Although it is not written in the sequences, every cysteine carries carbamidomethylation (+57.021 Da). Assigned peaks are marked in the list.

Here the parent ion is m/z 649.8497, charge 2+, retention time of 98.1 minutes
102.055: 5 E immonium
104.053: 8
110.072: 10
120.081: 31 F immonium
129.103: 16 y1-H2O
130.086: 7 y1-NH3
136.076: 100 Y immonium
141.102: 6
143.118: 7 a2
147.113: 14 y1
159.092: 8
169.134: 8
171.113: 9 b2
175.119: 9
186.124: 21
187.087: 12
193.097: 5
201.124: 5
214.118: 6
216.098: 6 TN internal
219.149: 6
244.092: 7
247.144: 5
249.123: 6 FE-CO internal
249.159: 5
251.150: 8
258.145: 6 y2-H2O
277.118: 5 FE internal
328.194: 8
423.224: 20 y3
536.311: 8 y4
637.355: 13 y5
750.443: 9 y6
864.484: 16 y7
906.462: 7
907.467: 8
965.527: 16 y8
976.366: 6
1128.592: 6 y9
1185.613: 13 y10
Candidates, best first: {"LGYTNLTIFEK": "90%"}
Elemental formula: C61H95N13O18
Calculated mass: 1297.6918 Da
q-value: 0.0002
Protein: Dihydropyrimidine dehydrogenase [NADP(+)] (NEMVEDRAFT_v1g190441, A7SJG5)
Position in protein: 208-218
Taxon: Nematostella vectensis
Observed mass: 1297.685 Da
Order taken from the database: F9-E10

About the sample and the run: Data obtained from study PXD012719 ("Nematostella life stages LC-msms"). Organism(s): Nematostella vectensis. The study compares proteomes, especially toxin abundances, across life stages of the sea anemone Nematostella vectensis. Unfertilized eggs (4 replicates) were re-run separately from other stages to avoid carry-over of abundant adult toxins, and one adult female sample was re-run for comparability with the earlier dataset. Protein cleavage by trypsin. Fragmentation by HCD; spectra measured on Q Exactive.